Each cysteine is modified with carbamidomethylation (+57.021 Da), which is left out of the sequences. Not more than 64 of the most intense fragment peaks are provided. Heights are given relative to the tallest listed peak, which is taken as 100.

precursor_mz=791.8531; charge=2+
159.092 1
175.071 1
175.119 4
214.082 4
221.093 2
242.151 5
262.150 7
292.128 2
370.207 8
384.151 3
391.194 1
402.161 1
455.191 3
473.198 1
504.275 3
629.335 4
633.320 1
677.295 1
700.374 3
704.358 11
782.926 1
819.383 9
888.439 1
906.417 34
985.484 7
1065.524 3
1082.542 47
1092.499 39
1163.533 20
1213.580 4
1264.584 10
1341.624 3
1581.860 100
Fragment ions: y1 +R at 175.12; y2 +S at 262.15; y3 +E at 391.19; y4 +L at 504.28; y5 +E at 633.32; y6 +A at 704.36; y7 +D at 819.38; y8 +S at 906.42; y9 +W at 1092.50; y10 +A at 1163.53; y11 +T at 1264.58; b2 +SS at 175.07; b7 at 677.30; b3-18 at 214.08; b5-18 at 402.16; b6-18 at 473.20; imm(W) at 159.09
Top hit: SSGSTAWSDAELESR
ID confidence: confident, 99%
Modifications: none; Theoretical neutral mass: 1581.6907 Da; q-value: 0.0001; Source protein: Pre-mRNA-processing factor 40 homolog A isoform X1 (LOC113497376, A0A7E5VX70); Protein positions: 800-814; Species: Trichoplusia ni; Order not fixed by the main ion series: G3-S4

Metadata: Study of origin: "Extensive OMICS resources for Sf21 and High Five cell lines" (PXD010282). Species listed for the study: Spodoptera frugiperda and Trichoplusia ni. Sample conditions: strain: High Five; material: cells; extract: tryptic peptides, high pH reversed-phase prefractionated; method: MaxQuant Andromeda peak list, HCD FTMS. Enzymatic digestion was performed using trypsin. Peaks come from MaxQuant's processed lists, in which most multiply charged fragments are given as 1+.